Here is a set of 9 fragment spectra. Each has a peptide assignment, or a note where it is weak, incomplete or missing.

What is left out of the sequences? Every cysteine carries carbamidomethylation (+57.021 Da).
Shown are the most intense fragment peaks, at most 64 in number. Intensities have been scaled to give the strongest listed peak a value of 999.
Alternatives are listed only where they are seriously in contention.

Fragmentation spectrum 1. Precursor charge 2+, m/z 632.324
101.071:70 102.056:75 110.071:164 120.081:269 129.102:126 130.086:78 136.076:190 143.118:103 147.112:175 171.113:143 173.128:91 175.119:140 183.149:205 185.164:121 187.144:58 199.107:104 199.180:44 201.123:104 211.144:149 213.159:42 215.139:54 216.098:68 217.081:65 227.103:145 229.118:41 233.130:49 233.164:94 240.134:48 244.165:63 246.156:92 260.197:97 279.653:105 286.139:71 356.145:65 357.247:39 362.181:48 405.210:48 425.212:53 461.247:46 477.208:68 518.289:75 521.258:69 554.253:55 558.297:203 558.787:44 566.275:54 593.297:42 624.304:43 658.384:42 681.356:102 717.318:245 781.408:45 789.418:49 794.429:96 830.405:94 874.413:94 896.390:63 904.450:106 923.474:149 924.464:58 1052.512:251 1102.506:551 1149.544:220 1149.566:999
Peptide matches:
#1 LPEEYLEELK selected as M+1 (secure, 99%)
Calculated monoisotopic mass: 1261.6442 Da | Share of listed intensity explained: 37% | Cleavages seen: 7 of 9 | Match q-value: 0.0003
Identified fragments: y1 147.112 | y2 260.197 | y6 794.429 | y7 923.474 | y8 1052.512 | y9 1149.566 | b2 211.144 | b7 874.413 | y1-H2O 129.102 | y1-NH3 130.086 | y9-H2O++ 566.275 | a2 183.149 | PEE internal 356.145 | immonium E 102.056 | immonium Y 136.076

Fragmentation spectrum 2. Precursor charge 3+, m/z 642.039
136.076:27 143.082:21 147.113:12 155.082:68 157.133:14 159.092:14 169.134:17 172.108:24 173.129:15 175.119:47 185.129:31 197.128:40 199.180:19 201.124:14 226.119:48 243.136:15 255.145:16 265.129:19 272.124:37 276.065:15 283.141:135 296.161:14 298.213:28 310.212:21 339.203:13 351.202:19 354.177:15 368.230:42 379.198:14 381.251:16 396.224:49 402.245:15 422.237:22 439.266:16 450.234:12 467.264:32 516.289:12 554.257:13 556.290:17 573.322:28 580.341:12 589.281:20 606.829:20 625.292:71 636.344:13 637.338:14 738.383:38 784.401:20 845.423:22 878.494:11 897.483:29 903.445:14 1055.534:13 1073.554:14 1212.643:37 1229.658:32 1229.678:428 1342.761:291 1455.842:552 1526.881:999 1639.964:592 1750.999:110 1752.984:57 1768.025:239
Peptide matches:
#1 GPQLALLPVLAFEGANRR selected as M+2 (probable, 90%)
Calculated monoisotopic mass: 1921.0898 Da | Share of listed intensity explained: 86% | Cleavages seen: 8 of 17 | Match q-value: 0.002
Identified fragments: y1 175.119 | y5 573.322 | y11 1229.678 | y12 1342.761 | y13 1455.842 | y14 1526.881 | y15 1639.964 | y16 1768.025 | b2 155.082 | b3 283.141 | b4 396.224 | b5 467.264 | b6 580.341 | y5-NH3 556.290 | y8-NH3 903.445 | y11-NH3 1212.643 | y11-NH3++ 606.829 | y16-NH3 1750.999 | b3-H2O 265.129 | b4-NH3 379.198 | b5-NH3 450.234 | a3 255.145 | a4 368.230 | a5 439.266 | LA-CO internal 157.133 | PV-CO internal 169.134 | LA internal 185.129 | PV internal 197.128 | PQ internal 226.119 | LAL internal 298.213 | LPV internal 310.212 | PQL internal 339.203 | PVLA internal 381.251

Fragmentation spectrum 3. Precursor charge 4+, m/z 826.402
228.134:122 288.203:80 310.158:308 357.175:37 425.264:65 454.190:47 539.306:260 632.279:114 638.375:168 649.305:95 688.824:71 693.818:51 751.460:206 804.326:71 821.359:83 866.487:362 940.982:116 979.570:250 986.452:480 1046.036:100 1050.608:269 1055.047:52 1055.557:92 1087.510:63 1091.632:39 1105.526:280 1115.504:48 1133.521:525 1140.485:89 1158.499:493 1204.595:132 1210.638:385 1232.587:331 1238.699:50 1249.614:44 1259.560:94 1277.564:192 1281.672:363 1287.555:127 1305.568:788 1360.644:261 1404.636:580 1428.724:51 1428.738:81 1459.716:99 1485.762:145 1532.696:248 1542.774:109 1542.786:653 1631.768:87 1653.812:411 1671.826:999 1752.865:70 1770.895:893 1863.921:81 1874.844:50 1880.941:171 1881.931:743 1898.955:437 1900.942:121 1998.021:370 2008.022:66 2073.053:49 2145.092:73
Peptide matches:
#1 GDPPHGQDK[+226.0776]FVQVEGGFACALDLVNHIR (probable, 90%)
Calculated monoisotopic mass: 3301.5761 Da | Share of listed intensity explained: 73% | Cleavages seen: 19 of 27 | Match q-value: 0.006
Identified fragments: y2 288.203 | y3 425.264 | y4 539.306 | y5 638.375 | y6 751.460 | y7 866.487 | y8 979.570 | y9 1050.608 | y10 1210.638 | y11 1281.672 | y12 1428.738 | y13 1485.762 | y14 1542.786 | y15 1671.826 | y16 1770.895 | y17 1898.955 | y18 1998.021 | y19 2145.092 | b8 804.326 | b9 1158.499 | b10 1305.568 | b11 1404.636 | b12 1532.696 | b13 1631.768 | b16 1874.844 | y15-H2O 1653.812 | y17-H2O 1880.941 | y17-NH3 1881.931 | y17-H2O++ 940.982 | y24-H2O++ 1459.716 | b9-H2O 1140.485 | b10-H2O 1287.555 | b11-H2O++ 693.818 | VQ internal 228.134 | QVE internal 357.175 | PPHGQD internal 632.279

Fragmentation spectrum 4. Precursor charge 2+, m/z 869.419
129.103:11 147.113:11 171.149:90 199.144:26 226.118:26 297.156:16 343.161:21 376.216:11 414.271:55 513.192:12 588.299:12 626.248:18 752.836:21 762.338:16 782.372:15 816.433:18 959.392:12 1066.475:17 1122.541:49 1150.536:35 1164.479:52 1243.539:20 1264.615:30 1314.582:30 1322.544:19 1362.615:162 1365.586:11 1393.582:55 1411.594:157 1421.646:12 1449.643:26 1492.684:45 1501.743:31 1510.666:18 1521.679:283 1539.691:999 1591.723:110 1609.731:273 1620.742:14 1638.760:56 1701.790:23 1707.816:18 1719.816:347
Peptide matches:
#1 VVPQAGQVWFPDSAAK with a calcium ion in place of two protons (+37.947 Da); the site is not settled (probable, 90%)
Identified fragments: y1 147.113 | y4 376.216 | y6 626.248 | y8 959.392 | y11 1243.539 | y12 1314.582 | y14 1539.691 | y15 1638.760 | b2 199.144 | b12 1362.615 | b13 1449.643 | b15 1591.723 | y1-H2O 129.103 | y14-H2O 1521.679 | y15-H2O 1620.742 | a2 171.149 | a13 1421.646 | PQ internal 226.118 | PQA internal 297.156

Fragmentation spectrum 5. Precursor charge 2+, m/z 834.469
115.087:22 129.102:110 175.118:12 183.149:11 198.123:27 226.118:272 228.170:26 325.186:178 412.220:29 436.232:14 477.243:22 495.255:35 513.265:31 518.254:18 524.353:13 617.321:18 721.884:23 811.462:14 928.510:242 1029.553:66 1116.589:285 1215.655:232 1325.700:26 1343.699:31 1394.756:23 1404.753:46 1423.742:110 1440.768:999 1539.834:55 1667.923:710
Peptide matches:
#1 KVPQVSTPTLVEVS[+27.9949]R (probable, 85%)
Calculated monoisotopic mass: 1666.9254 Da | Share of listed intensity explained: 91% | Cleavages seen: 10 of 14 | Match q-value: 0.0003
Identified fragments: y1 175.118 | y4 518.254 | y5 617.321 | y8 928.510 | y9 1029.553 | y10 1116.589 | y11 1215.655 | y12 1343.699 | y13 1440.768 | y14 1539.834 | b2 228.170 | y12-H2O 1325.700 | y13-NH3 1423.742 | parent 1667.923 | PQ-CO internal 198.123 | PQ internal 226.118 | VPQ internal 325.186 | PQVS internal 412.220 | PQVST internal 513.265

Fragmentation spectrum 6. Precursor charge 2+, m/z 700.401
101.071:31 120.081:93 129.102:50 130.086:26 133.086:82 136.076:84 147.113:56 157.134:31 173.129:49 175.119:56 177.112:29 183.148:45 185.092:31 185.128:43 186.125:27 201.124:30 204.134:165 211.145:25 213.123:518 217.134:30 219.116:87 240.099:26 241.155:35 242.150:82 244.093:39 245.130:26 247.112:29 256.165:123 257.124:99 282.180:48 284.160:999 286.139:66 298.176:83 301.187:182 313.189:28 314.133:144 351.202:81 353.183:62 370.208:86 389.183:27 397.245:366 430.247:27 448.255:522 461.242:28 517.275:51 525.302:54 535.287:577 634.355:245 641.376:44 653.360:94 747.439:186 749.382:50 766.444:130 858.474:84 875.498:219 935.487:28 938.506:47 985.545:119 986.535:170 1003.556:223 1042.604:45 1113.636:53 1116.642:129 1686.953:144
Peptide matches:
#1 [+27.9949]-IAALQQLVSPFGK (probable, 90%)
Calculated monoisotopic mass: 1398.7871 Da | Share of listed intensity explained: 78% | Cleavages seen: 11 of 12 | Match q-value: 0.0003
Identified fragments: y1 147.113 | y2 204.134 | y3 351.202 | y4 448.255 | y5 535.287 | y6 634.355 | y7 747.439 | y8 875.498 | y9 1003.556 | y10 1116.642 | b2 213.123 | b3 284.160 | b4 397.245 | b5 525.302 | b6 653.360 | b7 766.444 | y1-H2O 129.102 | y1-NH3 130.086 | y2-H2O 186.125 | y4-H2O 430.247 | y5-H2O 517.275 | y8-NH3 858.474 | y9-H2O 985.545 | y9-NH3 986.535 | a2 185.128 | a3 256.165 | SP internal 185.092 | PF-CO internal 217.134 | LQ internal 242.150 | PF internal 245.130 | QQ internal 257.124 | ALQ internal 313.189 | LQQ internal 370.208 | SPFG internal 389.183 | immonium Q 101.071 | immonium F 120.081

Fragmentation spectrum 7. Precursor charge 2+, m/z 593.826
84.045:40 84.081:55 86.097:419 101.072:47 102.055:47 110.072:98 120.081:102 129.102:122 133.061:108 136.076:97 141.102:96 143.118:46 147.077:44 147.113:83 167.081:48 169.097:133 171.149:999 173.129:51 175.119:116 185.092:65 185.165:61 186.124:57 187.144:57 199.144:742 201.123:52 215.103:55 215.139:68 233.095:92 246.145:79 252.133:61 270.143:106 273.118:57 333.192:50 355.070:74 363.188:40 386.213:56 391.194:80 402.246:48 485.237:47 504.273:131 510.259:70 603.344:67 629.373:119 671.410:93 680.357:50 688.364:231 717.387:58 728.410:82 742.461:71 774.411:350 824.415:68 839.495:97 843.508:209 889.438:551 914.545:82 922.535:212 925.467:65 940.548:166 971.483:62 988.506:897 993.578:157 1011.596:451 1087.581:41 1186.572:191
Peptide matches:
#1 VVVDGNVITS[+27.9949]R (favoured, 75%)
#2 VVVDGNVIT[+27.9949]SR (outside chance, 10%)
Identified fragments for the leading candidate: y1 175.119 | y3 391.194 | y4 504.273 | y5 603.344 | y6 717.387 | y7 774.411 | y8 889.438 | y9 988.506 | y10 1087.581 | b2 199.144 | y2-NH3 273.118 | y9-NH3 971.483 | a2 171.149 | IT-CO internal 187.144 | VD internal 215.103 | IT internal 215.139 | immonium L/I 86.097

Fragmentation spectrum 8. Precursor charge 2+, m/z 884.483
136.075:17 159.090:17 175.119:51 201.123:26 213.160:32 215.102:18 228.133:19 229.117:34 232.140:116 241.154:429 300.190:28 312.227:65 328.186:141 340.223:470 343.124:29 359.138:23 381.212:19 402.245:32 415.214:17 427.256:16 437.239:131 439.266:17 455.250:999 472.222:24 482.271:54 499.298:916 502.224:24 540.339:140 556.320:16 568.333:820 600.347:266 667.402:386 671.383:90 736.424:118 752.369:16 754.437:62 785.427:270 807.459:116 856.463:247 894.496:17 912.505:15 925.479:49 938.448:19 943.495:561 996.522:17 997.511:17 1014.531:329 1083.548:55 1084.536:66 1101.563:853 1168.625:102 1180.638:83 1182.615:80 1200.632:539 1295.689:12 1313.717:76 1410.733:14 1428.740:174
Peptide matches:
#1 [+27.9949]-VLVDIVSASANATPGLGR (probable, 90%)
Calculated monoisotopic mass: 1766.9527 Da | Share of listed intensity explained: 96% | Cleavages seen: 15 of 17 | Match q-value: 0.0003
Identified fragments: y1 175.119 | y2 232.140 | y4 402.245 | y5 499.298 | y6 600.347 | y7 671.383 | y8 785.427 | y9 856.463 | y10 943.495 | y11 1014.531 | y12 1101.563 | y13 1200.632 | y14 1313.717 | y15 1428.740 | b2 241.154 | b3 340.223 | b4 455.250 | b5 568.333 | b6 667.402 | b7 754.437 | b9 912.505 | b12 1168.625 | y5-NH3 482.271 | y10-H2O 925.479 | y11-H2O 996.522 | y11-NH3 997.511 | y12-H2O 1083.548 | y12-NH3 1084.536 | y13-H2O 1182.615 | y15-H2O 1410.733 | b4-H2O 437.239 | b7-H2O 736.424 | b8-H2O 807.459 | b9-H2O 894.496 | a2 213.160 | a3 312.227 | a4 427.256 | a5 540.339 | DI-CO internal 201.123 | VD internal 215.102 | GLG internal 228.133 | DI internal 229.117 | IVS internal 300.190 | LVD internal 328.186

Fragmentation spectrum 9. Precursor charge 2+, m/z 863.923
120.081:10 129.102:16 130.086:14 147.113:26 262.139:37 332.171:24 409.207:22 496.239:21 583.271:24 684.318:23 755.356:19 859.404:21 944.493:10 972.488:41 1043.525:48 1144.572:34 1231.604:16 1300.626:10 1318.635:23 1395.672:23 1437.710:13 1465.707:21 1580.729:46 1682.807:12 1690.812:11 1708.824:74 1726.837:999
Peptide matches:
#1 [+27.9949]-FRPNSTQLATSSFDK (favoured, 80%)
Identified fragments: y1 147.113 | y2 262.139 | y3 409.207 | y4 496.239 | y5 583.271 | y6 684.318 | y7 755.356 | y13 1395.672 | b2 332.171 | b7 859.404 | b8 972.488 | b9 1043.525 | b10 1144.572 | b11 1231.604 | b12 1318.635 | b13 1465.707 | b14 1580.729 | y1-H2O 129.102 | y1-NH3 130.086 | b12-H2O 1300.626 | a8 944.493 | a13 1437.710 | parent 1726.837 | immonium F 120.081

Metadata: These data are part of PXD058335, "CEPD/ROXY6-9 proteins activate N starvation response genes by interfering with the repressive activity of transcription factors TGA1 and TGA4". The sample was obtained from Arabidopsis thaliana. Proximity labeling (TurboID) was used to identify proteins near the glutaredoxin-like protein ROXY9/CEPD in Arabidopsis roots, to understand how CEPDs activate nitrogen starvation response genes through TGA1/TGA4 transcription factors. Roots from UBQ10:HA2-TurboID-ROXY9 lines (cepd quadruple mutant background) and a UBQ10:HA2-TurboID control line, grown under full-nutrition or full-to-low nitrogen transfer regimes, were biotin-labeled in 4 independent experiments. The proteins were cleaved with trypsin. Measurements were performed with Q Exactive HF as the instrument. Multiply charged fragments may be listed at their singly charged m/z, since the data were charge-deconvoluted.